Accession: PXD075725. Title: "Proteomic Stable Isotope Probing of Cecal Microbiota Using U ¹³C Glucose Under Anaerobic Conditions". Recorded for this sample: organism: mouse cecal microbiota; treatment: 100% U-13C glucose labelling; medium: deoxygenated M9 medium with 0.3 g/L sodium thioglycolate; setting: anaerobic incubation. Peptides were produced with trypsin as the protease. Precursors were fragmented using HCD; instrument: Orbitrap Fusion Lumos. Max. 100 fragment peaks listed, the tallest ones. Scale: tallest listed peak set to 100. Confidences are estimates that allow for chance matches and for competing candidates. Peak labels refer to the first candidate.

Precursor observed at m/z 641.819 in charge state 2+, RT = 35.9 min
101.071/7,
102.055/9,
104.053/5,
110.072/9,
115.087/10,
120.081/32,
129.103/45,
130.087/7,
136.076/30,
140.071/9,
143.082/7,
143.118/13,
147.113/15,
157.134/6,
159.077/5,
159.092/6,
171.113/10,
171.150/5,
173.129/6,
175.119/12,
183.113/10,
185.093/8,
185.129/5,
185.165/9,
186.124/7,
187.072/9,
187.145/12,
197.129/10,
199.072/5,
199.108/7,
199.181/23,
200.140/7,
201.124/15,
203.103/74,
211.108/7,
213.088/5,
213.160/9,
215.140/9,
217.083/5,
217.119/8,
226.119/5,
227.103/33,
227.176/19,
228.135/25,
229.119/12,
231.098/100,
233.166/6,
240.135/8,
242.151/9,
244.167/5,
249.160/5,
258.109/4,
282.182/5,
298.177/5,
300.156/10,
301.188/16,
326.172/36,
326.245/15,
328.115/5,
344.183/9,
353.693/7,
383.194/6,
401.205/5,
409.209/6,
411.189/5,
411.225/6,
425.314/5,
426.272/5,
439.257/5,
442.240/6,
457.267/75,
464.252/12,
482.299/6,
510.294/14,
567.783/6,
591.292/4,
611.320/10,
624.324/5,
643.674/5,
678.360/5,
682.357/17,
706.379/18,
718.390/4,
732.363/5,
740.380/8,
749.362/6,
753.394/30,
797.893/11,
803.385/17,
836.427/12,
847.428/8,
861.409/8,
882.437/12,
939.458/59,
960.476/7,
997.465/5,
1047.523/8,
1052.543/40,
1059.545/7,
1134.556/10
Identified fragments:
231.098,b2
203.103,a2
939.458,y9
129.103,y1-H2O
1052.543,y10
326.172,b3-H2O
120.081,immonium F
136.076,immonium Y
753.394,y7
682.357,y6
301.188,y3
147.113,y1
464.252,y4
882.437,y8
300.156,internal ELG
611.320,y5
344.183,b3
102.055,immonium E
130.087,y1-NH3
383.194,b4-H2O
213.088,b2-H2O
244.167,y2
401.205,b4
591.292,y11^2
258.109,internal GEA
Sequence: TELGEAAFYGPK
Est. probability: 0.99
Formula: C59H87N13O19
Theoretical neutral mass: 1281.6241 Da
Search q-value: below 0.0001